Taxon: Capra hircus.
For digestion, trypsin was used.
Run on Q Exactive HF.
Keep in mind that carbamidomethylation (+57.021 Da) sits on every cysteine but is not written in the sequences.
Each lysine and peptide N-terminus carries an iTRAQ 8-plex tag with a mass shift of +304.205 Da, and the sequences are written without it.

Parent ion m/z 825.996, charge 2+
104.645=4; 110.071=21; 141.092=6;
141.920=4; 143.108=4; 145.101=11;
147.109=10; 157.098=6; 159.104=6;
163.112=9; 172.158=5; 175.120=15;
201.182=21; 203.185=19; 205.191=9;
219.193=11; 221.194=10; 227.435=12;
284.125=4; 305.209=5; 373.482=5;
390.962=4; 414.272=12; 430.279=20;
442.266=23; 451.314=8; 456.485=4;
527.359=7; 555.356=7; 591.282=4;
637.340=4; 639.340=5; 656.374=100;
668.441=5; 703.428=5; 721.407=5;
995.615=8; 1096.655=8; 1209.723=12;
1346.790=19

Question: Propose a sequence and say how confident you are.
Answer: HLLLVDPEGVVR, probability 0.99

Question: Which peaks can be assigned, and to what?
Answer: immonium H at 110.07 | int. GV at 157.10 | y1 at 175.12 | int. PEG at 284.13 | a1 at 414.27 | y4 at 430.28 | b1 at 442.27 | a2 at 527.36 | b2 at 555.36 | y6-NH3 at 639.34 | y6 at 656.37 | b3 at 668.44 | b6 at 995.62 | y11 at 1209.72

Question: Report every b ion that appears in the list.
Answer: b1, b2, b3 and b6.

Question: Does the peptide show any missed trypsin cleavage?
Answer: Missed sites: 0.